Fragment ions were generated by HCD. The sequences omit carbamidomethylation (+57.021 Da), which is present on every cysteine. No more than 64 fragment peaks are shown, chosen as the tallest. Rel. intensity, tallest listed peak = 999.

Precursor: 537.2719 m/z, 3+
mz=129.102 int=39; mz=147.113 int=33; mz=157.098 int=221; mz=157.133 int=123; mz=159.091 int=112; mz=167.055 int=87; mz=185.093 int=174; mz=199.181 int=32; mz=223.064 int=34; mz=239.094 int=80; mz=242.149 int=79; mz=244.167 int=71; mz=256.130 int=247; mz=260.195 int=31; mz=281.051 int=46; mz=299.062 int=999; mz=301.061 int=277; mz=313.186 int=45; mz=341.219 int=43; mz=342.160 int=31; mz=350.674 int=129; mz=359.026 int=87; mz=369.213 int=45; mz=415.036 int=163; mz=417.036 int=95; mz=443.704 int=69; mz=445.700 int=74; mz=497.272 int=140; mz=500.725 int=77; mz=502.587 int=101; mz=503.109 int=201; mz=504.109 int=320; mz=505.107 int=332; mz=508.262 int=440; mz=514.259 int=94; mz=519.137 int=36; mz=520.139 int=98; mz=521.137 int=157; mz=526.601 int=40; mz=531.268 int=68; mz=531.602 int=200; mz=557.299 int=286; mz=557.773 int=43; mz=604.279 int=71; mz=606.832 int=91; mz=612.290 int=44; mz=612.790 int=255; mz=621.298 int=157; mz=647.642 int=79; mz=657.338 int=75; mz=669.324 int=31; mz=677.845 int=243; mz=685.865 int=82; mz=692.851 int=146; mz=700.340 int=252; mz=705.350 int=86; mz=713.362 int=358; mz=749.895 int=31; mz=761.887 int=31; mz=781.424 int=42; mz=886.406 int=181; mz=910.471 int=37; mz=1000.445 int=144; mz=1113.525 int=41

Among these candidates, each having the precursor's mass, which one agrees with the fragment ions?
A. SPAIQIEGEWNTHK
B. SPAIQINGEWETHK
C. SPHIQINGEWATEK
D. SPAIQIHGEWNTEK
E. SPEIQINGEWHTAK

Choice B, SPAIQINGEWETHK.

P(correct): 0.99
Fragment assignments: 129.10 -> y1-H2O | 147.11 -> y1 | 157.10 -> a2 | 159.09 -> imm W | 185.09 -> b2 | 242.15 -> int IQ | 256.13 -> b3 | 313.19 -> int AIQ | 341.22 -> a4 | 342.16 -> y5-NH3²⁺ | 350.67 -> y5²⁺ | 369.21 -> b4 | 443.70 -> y7²⁺ | 497.27 -> b5 | 500.73 -> y8²⁺ | 508.26 -> y13³⁺ | 514.26 -> y4 | 531.27 -> prec-H2O³⁺ | 531.60 -> prec-NH3³⁺ | 612.29 -> y10-H2O²⁺ | 612.79 -> y10-NH3²⁺ | 621.30 -> y10²⁺ | 669.32 -> y11-NH3²⁺ | 677.85 -> y11²⁺ | 700.34 -> y5 | 713.36 -> y12²⁺ | 761.89 -> y13²⁺ | 781.42 -> b8 | 886.41 -> y7 | 910.47 -> b9 | 1000.45 -> y8 | 1113.53 -> y9